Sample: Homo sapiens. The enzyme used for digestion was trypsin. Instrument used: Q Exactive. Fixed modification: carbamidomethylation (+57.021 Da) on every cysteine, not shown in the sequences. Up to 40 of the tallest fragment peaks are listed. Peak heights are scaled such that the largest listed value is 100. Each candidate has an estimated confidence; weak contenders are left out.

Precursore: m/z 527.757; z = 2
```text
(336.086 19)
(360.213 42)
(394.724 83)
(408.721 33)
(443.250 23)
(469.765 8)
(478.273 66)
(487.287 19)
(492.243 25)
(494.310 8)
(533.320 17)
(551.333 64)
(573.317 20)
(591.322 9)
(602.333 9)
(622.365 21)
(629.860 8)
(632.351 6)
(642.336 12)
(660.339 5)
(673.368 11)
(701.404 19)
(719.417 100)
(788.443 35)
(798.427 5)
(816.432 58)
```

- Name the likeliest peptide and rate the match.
  APS[+79.9663]PAGPLHK [99%]

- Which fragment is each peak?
  y7^2+ 360.213
y8-98^2+ 394.724
y9-98^2+ 443.250
y9^2+ 492.243
y4 494.310
y5 551.333
internal PAGPLH 573.317
y6 622.365
b8-98 673.368
y7 719.417
y8-98 788.443